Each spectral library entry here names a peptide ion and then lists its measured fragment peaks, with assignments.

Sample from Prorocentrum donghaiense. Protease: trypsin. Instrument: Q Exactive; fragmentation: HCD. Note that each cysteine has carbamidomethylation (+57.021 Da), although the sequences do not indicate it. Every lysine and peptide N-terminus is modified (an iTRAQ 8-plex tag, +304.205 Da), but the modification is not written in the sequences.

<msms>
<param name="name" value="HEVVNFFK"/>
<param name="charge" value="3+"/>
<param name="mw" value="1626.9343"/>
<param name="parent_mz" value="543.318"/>
<mz_array>101.071 102.055 103.054 104.053 110.071 129.102 130.065 136.076 139.086 141.093 141.102 143.100 145.100 145.109 147.108 153.108 158.092 159.091 159.103 161.111 163.097 163.110 165.118 166.101 169.097 175.119 183.112 187.126 201.183 203.183 205.190 207.641 219.193 221.137 221.193 221.638 233.131 246.156 257.156 272.161 286.159 305.208 321.695 323.220 335.693 357.223 362.230 385.226 404.279 414.270 418.294 420.238 442.265 451.315 455.283 475.315 571.310 598.384 670.378 745.450 769.445 781.445 796.412 883.485</mz_array>
<intensity_array>49 219 105 54 619 99 50 212 95 142 135 241 224 113 181 186 56 99 49 57 140 86 95 105 53 265 35 38 523 177 92 132 448 35 135 608 38 57 42 123 1000 290 200 122 466 139 43 128 51 103 180 35 397 512 39 36 306 260 124 35 57 46 53 102</intensity_array>
<label>"" "E immonium" "" "" "H immonium" "" "" "" "" "" "" "" "" "" "" "" "" "" "" "" "" "" "" "" "" "" "" "" "" "" "" "" "" "" "" "b1(2+)" "" "" "" "" "b2(2+)" "whole tag" "" "" "b3(2+)" "" "" "b4(2+)" "" "a1" "" "" "b1" "y1" "" "" "b2" "y2" "b3" "y3" "b4" "" "" "b5"</label>
</msms>
Probability: 99%

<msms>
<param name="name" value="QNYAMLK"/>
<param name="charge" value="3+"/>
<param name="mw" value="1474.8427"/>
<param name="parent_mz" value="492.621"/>
<mz_array>101.071 104.053 110.064 110.071 130.065 136.076 141.093 141.102 143.101 143.110 145.100 145.109 147.108 153.109 158.092 159.092 159.103 160.087 161.111 162.094 163.098 163.110 165.118 166.101 174.131 175.119 201.183 203.183 205.189 215.120 217.137 219.193 221.194 223.200 231.189 232.192 235.118 235.195 255.085 257.160 259.093 305.209 323.220 334.174 355.688 360.102 376.246 389.282 405.093 405.271 433.267 447.142 451.314 470.285 517.286 519.314 547.310 564.399 571.206 695.437 710.373 781.407 905.546 1009.435</mz_array>
<intensity_array>56 241 42 748 37 1000 111 65 141 37 140 105 214 287 47 79 68 222 44 58 487 95 50 334 68 216 572 182 46 46 123 341 142 55 62 341 34 686 36 36 167 185 53 101 35 60 47 59 37 39 341 41 557 34 134 38 654 198 34 116 200 243 34 34</intensity_array>
<label>"Q immonium" "M immonium" "" "" "" "Y immonium" "" "" "" "" "" "" "" "" "" "" "" "" "" "" "" "" "" "" "" "" "" "" "" "" "" "" "" "" "" "" "" "" "" "" "" "whole tag" "" "" "" "" "" "" "" "a1" "b1" "" "y1" "" "" "a2" "b2" "y2" "" "y3" "b3" "b4" "" ""</label>
</msms>
Probability: 99%

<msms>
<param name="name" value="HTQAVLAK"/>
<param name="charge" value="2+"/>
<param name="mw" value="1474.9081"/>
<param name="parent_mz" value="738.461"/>
<mz_array>110.072 130.086 139.086 141.093 141.102 143.100 143.110 145.099 145.110 147.108 159.104 159.368 161.111 163.111 165.118 169.234 188.150 201.183 203.183 216.019 219.194 221.194 223.199 233.133 301.152 305.212 323.220 336.192 371.711 389.255 414.274 442.269 451.317 522.354 525.304 537.283 543.317 623.289 635.437 671.376 698.393 715.421 729.952 730.447 734.508 735.497 742.411 805.536 841.484 953.522 954.558 1025.597 1034.642 1153.693 1154.681 1167.294 1171.712 1257.727 1313.804</mz_array>
<intensity_array>157 27 40 144 169 250 57 225 192 232 37 27 111 105 50 28 31 1000 255 31 491 165 42 37 39 190 30 30 50 32 247 408 279 219 45 35 36 31 156 135 31 26 38 57 46 33 241 91 258 36 188 95 107 44 33 28 438 43 35</intensity_array>
<label>"H immonium" "" "" "" "" "" "" "" "" "" "" "" "" "" "" "" "" "" "" "" "" "" "" "" "internal-TQA" "whole tag" "" "" "b4(2+)" "" "a1" "b1" "y1" "y2" "b2-H2O" "" "b2" "" "y3" "b3" "" "" "p-NH3(2+)" "p-NH3(2+) M+1" "y4" "" "b4" "y5" "b5" "" "b6" "b7" "y7" "" "" "" "" "" ""</label>
</msms>
Probability: 99%